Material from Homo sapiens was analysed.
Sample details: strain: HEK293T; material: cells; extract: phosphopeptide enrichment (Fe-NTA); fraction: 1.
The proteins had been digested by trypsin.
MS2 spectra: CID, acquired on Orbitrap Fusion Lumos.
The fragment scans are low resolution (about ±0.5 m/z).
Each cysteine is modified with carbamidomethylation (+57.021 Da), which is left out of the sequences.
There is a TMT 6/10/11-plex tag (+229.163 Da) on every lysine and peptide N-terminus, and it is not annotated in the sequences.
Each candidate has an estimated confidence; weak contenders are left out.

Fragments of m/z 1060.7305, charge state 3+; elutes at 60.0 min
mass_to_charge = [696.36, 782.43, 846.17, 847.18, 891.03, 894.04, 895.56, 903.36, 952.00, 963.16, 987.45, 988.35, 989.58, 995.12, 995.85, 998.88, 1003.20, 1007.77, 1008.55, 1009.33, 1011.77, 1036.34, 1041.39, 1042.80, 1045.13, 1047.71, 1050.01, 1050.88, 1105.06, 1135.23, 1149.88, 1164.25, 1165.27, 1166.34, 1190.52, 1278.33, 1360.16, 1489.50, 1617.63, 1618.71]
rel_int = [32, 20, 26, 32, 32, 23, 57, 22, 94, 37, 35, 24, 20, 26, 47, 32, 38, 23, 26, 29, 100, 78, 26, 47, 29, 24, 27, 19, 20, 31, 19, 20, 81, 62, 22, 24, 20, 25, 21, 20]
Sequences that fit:
1. MES[Phospho]EGGADDSAEEGDLLDDDDNEDRGD (0.70)
2. MESEGGADDS[Phospho]AEEGDLLDDDDNEDRGD (0.20)
The doubt is over which residue is modified.
Protein: Heterogeneous nuclear ribonucleoproteins C1/C2 (HNRNPC, P07910)
Neutral mass: 3179.170 Da
Labelled peaks for the leading candidate: 696.36 y12++, 782.43 y14++, 847.18 y15++, 895.56 b15++, 952.00 b16++, 1008.55 b17++, 1047.71 y19++, 1165.27 y10, 1166.34 y10 M+1, 1190.52 b10-H3PO4, 1278.33 y11, 1360.16 b23++, 1489.50 y13-NH3, 1617.63 b13, 1618.71 b13 M+1